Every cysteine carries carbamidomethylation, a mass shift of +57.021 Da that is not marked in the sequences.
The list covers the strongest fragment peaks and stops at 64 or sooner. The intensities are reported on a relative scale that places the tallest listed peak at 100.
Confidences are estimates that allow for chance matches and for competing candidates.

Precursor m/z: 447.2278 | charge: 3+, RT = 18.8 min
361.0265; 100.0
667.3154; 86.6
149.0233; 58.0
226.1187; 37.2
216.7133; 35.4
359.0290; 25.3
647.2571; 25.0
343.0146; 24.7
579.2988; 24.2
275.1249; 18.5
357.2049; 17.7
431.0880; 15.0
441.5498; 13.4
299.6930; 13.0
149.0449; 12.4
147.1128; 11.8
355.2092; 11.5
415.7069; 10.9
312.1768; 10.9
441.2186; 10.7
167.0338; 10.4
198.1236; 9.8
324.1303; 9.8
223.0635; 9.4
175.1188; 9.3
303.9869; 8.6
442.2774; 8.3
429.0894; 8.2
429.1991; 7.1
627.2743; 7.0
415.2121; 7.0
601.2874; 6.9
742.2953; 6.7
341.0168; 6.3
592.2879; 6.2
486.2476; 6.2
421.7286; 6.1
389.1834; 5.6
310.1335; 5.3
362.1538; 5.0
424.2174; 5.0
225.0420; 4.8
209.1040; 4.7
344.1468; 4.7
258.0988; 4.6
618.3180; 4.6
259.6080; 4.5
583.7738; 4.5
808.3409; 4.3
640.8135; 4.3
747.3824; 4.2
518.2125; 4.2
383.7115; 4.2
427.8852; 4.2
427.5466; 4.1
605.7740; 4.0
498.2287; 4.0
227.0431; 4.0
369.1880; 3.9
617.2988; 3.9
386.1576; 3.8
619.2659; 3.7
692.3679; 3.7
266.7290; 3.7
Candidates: {"RPDEEDRPLGR": "90%"}
Molecular formula: C54H90N20O20 | Calculated mass: 1338.6640 Da | Precursor mass error: -1.8 ppm | Backbone bonds with an ion: 7 of 10 | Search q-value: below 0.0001
Peak annotations:
361.0265; 100.0 unknown
667.3154; 86.6 unknown
149.0233; 58.0 unknown
226.1187; 37.2 unknown
216.7133; 35.4 unknown
359.0290; 25.3 unknown
647.2571; 25.0 unknown
343.0146; 24.7 unknown
579.2988; 24.2 unknown
275.1249; 18.5 unknown
357.2049; 17.7 y6^2
431.0880; 15.0 unknown
441.5498; 13.4 prec-17^3
299.6930; 13.0 y5^2
149.0449; 12.4 unknown
147.1128; 11.8 unknown
355.2092; 11.5 unknown
415.7069; 10.9 unknown
312.1768; 10.9 unknown
441.2186; 10.7 unknown
167.0338; 10.4 unknown
198.1236; 9.8 unknown
324.1303; 9.8 unknown
223.0635; 9.4 unknown
175.1188; 9.3 y1
303.9869; 8.6 unknown
442.2774; 8.3 y4
429.0894; 8.2 unknown
429.1991; 7.1 unknown
627.2743; 7.0 b5
415.2121; 7.0 unknown
601.2874; 6.9 unknown
742.2953; 6.7 b6
341.0168; 6.3 unknown
592.2879; 6.2 y10^2
486.2476; 6.2 y8^2
421.7286; 6.1 y7^2
389.1834; 5.6 unknown
310.1335; 5.3 unknown
362.1538; 5.0 unknown
424.2174; 5.0 unknown
225.0420; 4.8 unknown
209.1040; 4.7 unknown
344.1468; 4.7 unknown
258.0988; 4.6 unknown
618.3180; 4.6 unknown
259.6080; 4.5 unknown
583.7738; 4.5 y10-17^2
808.3409; 4.3 unknown
640.8135; 4.3 unknown
747.3824; 4.2 unknown
518.2125; 4.2 unknown
383.7115; 4.2 unknown
427.8852; 4.2 unknown
427.5466; 4.1 unknown
605.7740; 4.0 unknown
498.2287; 4.0 b4
227.0431; 4.0 unknown
369.1880; 3.9 b3
617.2988; 3.9 unknown
386.1576; 3.8 unknown
619.2659; 3.7 unknown
692.3679; 3.7 unknown
266.7290; 3.7 unknown

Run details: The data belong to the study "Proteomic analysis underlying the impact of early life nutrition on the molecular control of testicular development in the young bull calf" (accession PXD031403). The sample was obtained from Bos taurus. The sample: material: testes parenchyma. Protease used: trypsin. Note that the data were acquired on Q Exactive with HCD fragmentation.